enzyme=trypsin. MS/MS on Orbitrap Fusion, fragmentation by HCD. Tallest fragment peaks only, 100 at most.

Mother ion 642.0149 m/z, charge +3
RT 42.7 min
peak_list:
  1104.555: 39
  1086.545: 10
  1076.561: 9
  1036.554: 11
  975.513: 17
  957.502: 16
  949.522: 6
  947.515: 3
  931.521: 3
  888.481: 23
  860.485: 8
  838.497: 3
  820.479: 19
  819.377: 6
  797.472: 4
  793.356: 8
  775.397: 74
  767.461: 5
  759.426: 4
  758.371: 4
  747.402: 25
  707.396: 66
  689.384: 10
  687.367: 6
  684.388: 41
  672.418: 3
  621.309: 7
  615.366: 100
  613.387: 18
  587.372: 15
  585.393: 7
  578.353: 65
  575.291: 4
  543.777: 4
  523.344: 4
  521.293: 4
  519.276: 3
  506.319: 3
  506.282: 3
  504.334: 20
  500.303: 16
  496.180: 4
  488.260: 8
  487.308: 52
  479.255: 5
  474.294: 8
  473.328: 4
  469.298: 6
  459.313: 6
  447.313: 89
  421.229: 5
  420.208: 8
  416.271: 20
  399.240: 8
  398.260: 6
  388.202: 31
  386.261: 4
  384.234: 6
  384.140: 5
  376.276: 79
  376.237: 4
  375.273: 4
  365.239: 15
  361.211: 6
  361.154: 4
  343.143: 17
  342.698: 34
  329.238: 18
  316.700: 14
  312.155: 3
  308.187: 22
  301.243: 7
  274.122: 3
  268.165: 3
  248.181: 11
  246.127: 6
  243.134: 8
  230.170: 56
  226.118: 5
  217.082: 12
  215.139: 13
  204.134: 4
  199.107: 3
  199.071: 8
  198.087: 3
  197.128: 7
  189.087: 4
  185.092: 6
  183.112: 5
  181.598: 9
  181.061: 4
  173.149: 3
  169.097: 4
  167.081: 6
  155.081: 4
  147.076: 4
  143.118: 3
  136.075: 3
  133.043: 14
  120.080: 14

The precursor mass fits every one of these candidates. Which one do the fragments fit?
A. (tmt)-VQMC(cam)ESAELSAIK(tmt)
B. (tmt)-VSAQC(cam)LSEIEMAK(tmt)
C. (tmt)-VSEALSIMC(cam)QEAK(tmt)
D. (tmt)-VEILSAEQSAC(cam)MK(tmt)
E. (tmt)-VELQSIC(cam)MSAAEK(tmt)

Answer: B
The counts of b and y ions that match are 2 for A, 15 for B, 4 for C, 2 for D and 2 for E.

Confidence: 0.99
Fragment assignments: 133.04 -> imm(C(cam)), 189.09 -> int. SE-CO, 199.07 -> int. SE-H2O, 215.14 -> int. EI-CO, 217.08 -> int. SE, 230.17 -> tag ion, 243.13 -> int. EI, 246.13 -> int. C(cam)L-CO, 274.12 -> int. C(cam)L, 301.24 -> a1, 329.24 -> b1, 343.14 -> int. C(cam)LS-H2O, 361.15 -> int. C(cam)LS, 376.28 -> y1, 398.26 -> b2-H2O, 416.27 -> b2, 447.31 -> y2, 459.31 -> a3, 469.30 -> b3-H2O, 487.31 -> b3, 578.35 -> y3, 587.37 -> a4, 615.37 -> b4, 689.38 -> y4-H2O, 707.40 -> y4, 747.40 -> a5, 758.37 -> b5-NH3, 775.40 -> b5, 820.48 -> y5, 860.49 -> a6, 888.48 -> b6, 947.52 -> a7, 949.52 -> y6, 957.50 -> b7-H2O, 975.51 -> b7, 1036.55 -> y7, 1076.56 -> a8, 1086.55 -> b8-H2O, 1104.56 -> b8